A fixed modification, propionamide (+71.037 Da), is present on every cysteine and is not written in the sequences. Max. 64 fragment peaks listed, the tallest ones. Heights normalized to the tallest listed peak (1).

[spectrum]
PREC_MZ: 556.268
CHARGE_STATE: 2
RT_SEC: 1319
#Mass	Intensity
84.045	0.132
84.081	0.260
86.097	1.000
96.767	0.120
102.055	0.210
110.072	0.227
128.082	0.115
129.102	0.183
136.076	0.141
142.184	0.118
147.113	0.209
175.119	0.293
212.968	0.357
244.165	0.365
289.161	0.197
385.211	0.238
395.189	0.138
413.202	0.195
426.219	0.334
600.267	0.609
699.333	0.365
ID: [Gln->pyro-Glu]-QSTIVCHNR
Match confidence: secure, 99%
Bonds covered: 5 of 8; Residues whose order the peaks leave open: Q1-I4
Marked peaks: 84.045 -> a1, 86.097 -> Imm-L/I, 110.072 -> Imm-H, 175.119 -> y1, 289.161 -> y2, 385.211 -> a4, 395.189 -> b4-18, 413.202 -> b4, 426.219 -> y3, 600.267 -> y4, 699.333 -> y5

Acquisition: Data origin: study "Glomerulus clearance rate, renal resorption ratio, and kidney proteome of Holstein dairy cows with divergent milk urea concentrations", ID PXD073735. The sample derives from Bos taurus. Conditions of this sample: strain: German Holstein; material: kidney cortex and medulla; medium: total mixed ration, 15% crude protein. The enzyme used for digestion was trypsin. The mass spectrometer was Q Exactive HF.